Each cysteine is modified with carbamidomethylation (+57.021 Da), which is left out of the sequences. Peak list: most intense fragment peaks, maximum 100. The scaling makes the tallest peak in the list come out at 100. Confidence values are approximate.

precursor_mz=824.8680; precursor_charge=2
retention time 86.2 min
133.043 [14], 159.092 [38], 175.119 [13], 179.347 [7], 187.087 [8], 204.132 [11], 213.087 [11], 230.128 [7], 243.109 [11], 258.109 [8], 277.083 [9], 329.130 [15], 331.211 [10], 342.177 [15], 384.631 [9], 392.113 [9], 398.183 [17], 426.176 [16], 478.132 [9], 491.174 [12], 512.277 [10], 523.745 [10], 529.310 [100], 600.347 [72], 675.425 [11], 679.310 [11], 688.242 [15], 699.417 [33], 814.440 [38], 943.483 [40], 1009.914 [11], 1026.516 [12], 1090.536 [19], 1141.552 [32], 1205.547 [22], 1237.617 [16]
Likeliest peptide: EGAWDM[Oxidation]EDVAPTGVR [very high, 99%]
Monoisotopic mass: 1647.7199 Da | Precursor mass error: +0.9 ppm | Bond coverage: 10 of 14 | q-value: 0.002 | Protein match: PHD and RING finger domain-containing protein 1 (PHRF1, Q9P1Y6) | Order not fixed by the main ion series: E1-A3, P11-T12, G13-V14
Fragment annotation: 159.09 imm. W, 175.12 y1, 258.11 b3, 277.08 internal M[Oxidation]E, 331.21 y3, 392.11 internal DM[Oxidation]E, 426.18 b4-H2O, 512.28 y5-NH3, 529.31 y5, 600.35 y6, 688.24 b6-H2O, 699.42 y7, 814.44 y8, 943.48 y9, 1090.54 y10, 1141.55 y11-CH4SO, 1205.55 y11

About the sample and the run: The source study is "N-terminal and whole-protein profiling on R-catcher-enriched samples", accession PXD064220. The biological source of the sample is Homo sapiens. Conditions of this sample: material: cell line lysate, R-catcher-enriched proteins; treatment: R-catcher pull-down (N-terminal arginylation binder); extract: whole-protein tryptic digest, high-pH RPLC fractionated; fraction: high-pH fraction 04. Enzyme used for proteolysis: trypsin. Mass spectrometer: Q Exactive. Fragmentation method: HCD.